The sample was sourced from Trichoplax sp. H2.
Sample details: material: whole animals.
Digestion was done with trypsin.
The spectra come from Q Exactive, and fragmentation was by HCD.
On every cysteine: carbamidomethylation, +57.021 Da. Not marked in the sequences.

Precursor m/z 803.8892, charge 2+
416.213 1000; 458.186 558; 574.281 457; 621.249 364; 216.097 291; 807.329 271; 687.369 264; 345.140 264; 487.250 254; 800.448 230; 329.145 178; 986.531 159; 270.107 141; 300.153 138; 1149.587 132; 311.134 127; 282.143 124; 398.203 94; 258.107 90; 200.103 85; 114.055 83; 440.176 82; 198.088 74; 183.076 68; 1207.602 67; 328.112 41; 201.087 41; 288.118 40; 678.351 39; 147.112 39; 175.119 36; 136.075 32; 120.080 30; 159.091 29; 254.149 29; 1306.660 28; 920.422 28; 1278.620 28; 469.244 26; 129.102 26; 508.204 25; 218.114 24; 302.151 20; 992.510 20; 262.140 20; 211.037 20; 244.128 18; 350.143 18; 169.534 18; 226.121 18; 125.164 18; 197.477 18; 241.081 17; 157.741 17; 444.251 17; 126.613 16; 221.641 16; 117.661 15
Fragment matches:
ion	m/z
y1	147.112
y2	262.140
y4	416.213
y5	487.250
y6	574.281
y7	687.369
y8	800.448
y9	986.531
y10	1149.587
y11	1278.620
b1	114.055
b2	201.087
b3	329.145
b4	458.186
b5	621.249
b6	807.329
b7	920.422
y1-H2O	129.102
y2-H2O	244.128
y4-H2O	398.203
y5-H2O	469.244
b2-H2O	183.076
b3-H2O	311.134
b4-H2O	440.176
int SQ-H2O	198.088
int SQ	216.097
int QE	258.107
int PGD	270.107
int SQE	345.140
int SQEY	508.204
immonium Y	136.075
immonium W	159.091
Possible identities:
* [Acetyl]-ASQEYWLISAPGDK: 0.99
Formula: C73H107N17O24
Precursor mass error: -2.3 ppm
Share of listed intensity explained: 85%
Bonds covered: 12 of 13
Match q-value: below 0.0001
Source protein: V-type proton ATPase subunit C (TRIADDRAFT_19844, B3RKI5)
Location: 2-15
Neutral mass: 1605.764 Da
Stretches of unproven order: P11-G12